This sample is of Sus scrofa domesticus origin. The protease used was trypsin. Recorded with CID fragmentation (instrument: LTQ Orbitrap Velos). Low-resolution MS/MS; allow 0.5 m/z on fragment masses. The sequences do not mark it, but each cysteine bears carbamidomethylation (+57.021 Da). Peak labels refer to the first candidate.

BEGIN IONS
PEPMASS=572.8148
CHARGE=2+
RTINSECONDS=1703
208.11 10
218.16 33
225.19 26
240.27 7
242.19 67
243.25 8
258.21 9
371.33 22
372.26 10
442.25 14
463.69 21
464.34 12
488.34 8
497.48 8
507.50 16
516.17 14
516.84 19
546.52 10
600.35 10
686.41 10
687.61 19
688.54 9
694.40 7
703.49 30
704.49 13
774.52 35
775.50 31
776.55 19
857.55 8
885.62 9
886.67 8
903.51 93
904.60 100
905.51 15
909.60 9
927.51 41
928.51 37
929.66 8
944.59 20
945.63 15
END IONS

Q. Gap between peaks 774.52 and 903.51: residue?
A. They sit 128.99 apart, and that matches glutamate (E) (residue mass 129.04).

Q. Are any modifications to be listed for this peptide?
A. Nope.

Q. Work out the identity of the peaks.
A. 218.16: y2; 703.49: y7; 774.52: y8; 903.51: y9; 242.19: b2; 371.33: b3; 442.25: b4; 600.35: b6; 927.51: b9; 686.41: y7-NH3; 507.50: y10-H2O 2+; 225.19: b2-NH3; 909.60: b9-H2O; 704.49: y7 iso1

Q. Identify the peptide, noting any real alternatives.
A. IQEAGTEVVKA
Match probability: 99%